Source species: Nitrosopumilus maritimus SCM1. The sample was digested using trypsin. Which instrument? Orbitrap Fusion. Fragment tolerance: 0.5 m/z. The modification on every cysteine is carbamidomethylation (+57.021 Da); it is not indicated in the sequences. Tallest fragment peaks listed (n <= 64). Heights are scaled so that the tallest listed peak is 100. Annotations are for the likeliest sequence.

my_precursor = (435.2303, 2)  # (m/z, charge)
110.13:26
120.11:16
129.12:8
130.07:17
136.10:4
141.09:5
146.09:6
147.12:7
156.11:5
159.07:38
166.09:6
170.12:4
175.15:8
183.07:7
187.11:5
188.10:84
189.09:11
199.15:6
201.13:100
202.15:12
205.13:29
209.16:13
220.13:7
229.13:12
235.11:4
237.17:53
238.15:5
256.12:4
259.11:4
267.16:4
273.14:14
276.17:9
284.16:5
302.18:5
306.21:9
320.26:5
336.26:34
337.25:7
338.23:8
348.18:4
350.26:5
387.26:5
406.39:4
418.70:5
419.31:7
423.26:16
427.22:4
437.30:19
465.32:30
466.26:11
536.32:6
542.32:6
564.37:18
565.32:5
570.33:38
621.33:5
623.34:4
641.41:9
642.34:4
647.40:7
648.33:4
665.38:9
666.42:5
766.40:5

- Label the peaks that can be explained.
  201.13 = a2, 188.10 = y1-NH3, 159.07 = immonium W, 465.32 = b4, 205.13 = y1, 110.13 = immonium H, 437.30 = a4, 564.37 = b5, 229.13 = b2, 466.26 = b4 isotope, 665.38 = b6, 306.21 = y2, 641.41 = y5, 647.40 = b6-H2O, 542.32 = y4, 536.32 = a5, 565.32 = b5 isotope, 666.42 = b6 isotope, 187.11 = y1-H2O, 387.26 = y3-H2O, 623.34 = y5-H2O, 642.34 = y5 isotope, 648.33 = b6-H2O isotope

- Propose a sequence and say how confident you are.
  {"DLVHVTW": 0.99}

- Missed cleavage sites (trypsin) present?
  No missed cleavages.